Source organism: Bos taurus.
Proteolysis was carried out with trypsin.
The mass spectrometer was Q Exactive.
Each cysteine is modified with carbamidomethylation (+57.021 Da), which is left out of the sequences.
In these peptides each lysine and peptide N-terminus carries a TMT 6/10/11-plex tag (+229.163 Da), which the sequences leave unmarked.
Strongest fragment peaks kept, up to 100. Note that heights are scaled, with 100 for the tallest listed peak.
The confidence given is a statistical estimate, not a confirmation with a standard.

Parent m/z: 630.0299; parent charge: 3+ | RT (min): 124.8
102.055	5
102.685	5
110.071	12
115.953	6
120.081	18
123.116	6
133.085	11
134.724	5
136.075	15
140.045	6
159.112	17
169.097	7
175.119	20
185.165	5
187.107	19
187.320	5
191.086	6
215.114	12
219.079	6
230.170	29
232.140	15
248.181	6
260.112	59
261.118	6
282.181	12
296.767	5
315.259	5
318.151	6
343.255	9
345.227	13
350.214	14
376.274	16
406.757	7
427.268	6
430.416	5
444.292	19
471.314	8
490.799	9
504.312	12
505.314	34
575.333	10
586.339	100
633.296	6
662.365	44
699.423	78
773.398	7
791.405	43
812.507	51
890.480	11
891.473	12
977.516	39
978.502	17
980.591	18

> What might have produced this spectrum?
{"LQDILVSVESMVIGR": 0.99}

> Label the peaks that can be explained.
175.12 is y1 +R, 232.14 is y2 +G, 345.23 is y3 +I, 444.29 is y4 +V, 575.33 is y5 +M, 662.37 is y6 +S, 791.41 is y7 +E, 890.48 is y8 +V, 977.52 is y9 +S, 343.26 is b1 +L, 471.31 is b2 +Q, 586.34 is b3 +D, 699.42 is b4 +I, 812.51 is b5 +L, 215.11 is y2-NH3, 427.27 is y4-NH3, 773.40 is y7-H2O, 980.59 is b7-H2O, 315.26 is a1, 159.11 is VS-CO internal, 169.10 is VS-H2O internal, 187.11 is VS internal, 191.09 is SM-CO internal, 219.08 is SM internal, 318.15 is SMV internal, 102.06 is imm E, 230.17 is cleaved tag

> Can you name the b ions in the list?
b1, b2, b3, b4 and b5.

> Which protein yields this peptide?
Vitamin K-dependent protein S (PROS1, P07224), residues 546 to 560.

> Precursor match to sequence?
Referenced to the computed m/z of 630.0307, the error is -1.2 ppm.